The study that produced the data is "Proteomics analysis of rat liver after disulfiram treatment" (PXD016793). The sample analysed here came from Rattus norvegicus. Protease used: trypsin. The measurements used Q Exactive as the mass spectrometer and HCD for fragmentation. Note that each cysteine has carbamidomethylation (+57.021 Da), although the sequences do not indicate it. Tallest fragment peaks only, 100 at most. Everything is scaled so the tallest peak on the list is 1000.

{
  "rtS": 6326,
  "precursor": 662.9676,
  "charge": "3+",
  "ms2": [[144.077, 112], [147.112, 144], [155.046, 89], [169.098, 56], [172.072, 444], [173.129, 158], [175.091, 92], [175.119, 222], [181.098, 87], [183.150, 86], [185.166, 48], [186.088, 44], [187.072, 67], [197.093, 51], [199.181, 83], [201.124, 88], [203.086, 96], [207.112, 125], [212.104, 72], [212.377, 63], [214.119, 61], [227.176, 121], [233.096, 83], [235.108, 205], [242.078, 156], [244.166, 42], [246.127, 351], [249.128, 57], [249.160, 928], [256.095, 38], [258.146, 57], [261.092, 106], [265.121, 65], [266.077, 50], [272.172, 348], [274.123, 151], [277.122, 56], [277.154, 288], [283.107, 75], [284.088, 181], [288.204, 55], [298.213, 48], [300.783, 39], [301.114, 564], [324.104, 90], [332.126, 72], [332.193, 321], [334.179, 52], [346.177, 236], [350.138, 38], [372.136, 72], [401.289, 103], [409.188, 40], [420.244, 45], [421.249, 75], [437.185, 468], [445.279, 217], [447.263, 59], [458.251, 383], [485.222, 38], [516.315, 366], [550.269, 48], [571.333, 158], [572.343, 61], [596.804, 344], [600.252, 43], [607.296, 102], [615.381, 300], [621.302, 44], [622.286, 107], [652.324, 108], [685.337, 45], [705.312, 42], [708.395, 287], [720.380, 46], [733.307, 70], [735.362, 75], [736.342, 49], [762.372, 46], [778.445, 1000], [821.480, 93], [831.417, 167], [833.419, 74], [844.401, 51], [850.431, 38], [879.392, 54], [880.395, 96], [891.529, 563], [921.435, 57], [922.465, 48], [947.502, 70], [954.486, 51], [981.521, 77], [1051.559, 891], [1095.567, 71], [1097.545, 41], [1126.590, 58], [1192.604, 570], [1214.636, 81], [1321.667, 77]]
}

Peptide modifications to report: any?
Negative.

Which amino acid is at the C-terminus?
That is arginine (R).

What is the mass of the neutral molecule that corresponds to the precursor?
The value is 1985.881 Da, the product of (m/z − 1.00728) and 3.

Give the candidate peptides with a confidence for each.
NGEYAMEPNCLHIWPR
Chance of being right: 0.99
Alternative assignments: none in contention

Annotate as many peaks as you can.
144.08 is a2, 155.05 is b2-NH3, 172.07 is b2, 175.12 is y1, 272.17 is y2, 283.11 is b3-H2O, 284.09 is b3-NH3, 301.11 is b3, 332.13 is AME internal, 372.14 is PNC internal, 458.25 is y3, 485.22 is PNCL internal, 571.33 is y4, 596.80 is y9++, 652.32 is y10-H2O++, 708.40 is y5, 735.36 is PNCLHI internal, 762.37 is y12++, 821.48 is y6, 1192.60 is y9

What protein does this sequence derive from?
Kynurenine 3-monooxygenase (Kmo, O88867), residues 203 to 218.

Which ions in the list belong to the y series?
y1, y2, y3, y4, y5, y6, y9 and y12.

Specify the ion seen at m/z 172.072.
At m/z 172.072 the ion is b2, which denotes the first 2 residues (NG), charge 1+.

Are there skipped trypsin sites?
Missed sites: 0.